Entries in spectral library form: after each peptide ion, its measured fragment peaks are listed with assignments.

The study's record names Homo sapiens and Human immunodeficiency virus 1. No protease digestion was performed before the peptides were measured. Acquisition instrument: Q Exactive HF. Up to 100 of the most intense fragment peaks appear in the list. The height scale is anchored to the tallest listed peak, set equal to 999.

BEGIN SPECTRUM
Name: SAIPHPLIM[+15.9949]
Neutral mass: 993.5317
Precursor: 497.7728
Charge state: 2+
mz           I            annotation
--------------------------------------
69.069       26
72.081       35
74.060       12
75.026       30
84.044       11
84.081       50
86.096       999          immonium L/I
110.071      22           immonium H
120.081      38
129.102      41
131.082      127          a2
136.076      19
139.123      62
147.040      37
149.027      18
157.134      17
159.077      182          b2
166.053      229          y1
166.086      19
173.103      18
173.129      11
183.149      12           int IP-CO
201.124      11
207.124      24           int PH-CO
211.144      58           int IP
215.139      14           y2-CH4SO
227.139      43
229.155      20
235.119      124          int PH
272.161      44           b3
279.137      91           y2
324.228      59           int PLI
331.114      18
348.203      24           int IPH
417.261      12
425.276      47           y4-CH4SO
445.256      65           int IPHP
471.264      10           y4-H2O
489.275      367          y4
506.273      16           b5
530.345      22
558.340      97           int PHPLI
562.335      15           y5-CH4SO
608.323      18
626.333      20           y5
659.388      58           y6-CH4SO
671.424      27
716.409      25           b7
723.386      239          y6
772.471      17           y7-CH4SO
829.493      18           b8
836.471      38           y7
END SPECTRUM
Conf.: very high, 99%